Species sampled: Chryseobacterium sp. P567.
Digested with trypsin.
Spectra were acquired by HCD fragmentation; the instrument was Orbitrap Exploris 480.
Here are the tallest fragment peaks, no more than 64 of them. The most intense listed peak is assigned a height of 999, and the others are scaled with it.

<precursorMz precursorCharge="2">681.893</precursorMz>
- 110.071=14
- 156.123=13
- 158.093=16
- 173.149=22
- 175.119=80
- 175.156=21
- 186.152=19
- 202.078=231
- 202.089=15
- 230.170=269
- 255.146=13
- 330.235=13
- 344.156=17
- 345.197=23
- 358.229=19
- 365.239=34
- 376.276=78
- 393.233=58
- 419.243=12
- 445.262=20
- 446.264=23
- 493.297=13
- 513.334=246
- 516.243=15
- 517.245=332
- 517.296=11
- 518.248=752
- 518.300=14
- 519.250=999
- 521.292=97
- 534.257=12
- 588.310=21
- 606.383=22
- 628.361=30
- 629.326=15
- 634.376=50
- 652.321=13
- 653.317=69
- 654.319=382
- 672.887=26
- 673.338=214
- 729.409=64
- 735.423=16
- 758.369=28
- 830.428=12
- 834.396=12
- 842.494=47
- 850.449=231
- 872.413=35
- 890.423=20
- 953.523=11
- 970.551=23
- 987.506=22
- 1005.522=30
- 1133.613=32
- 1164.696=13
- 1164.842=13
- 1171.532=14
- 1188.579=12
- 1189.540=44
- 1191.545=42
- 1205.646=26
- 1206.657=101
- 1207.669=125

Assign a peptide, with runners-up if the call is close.
(+229.16)-YQITN(+0.98)HK(+229.16)
Confidence: firm

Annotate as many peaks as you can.
tag ion (230.17), y2 (513.33), b5 (850.45), b2 (521.29), y1 (376.28), y4 (729.41), b1 (393.23), b3 (634.38), y5 (842.49), a1 (365.24), y3 (628.36), parent-H2O 2+ (672.89), y6 (970.55), b6 (987.51), a3 (606.38), b4 (735.42), immonium H (110.07), a2 (493.30), y6-NH3 (953.52)

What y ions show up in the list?
y1, y2, y3, y4, y5 and y6.

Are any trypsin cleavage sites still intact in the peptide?
None were missed.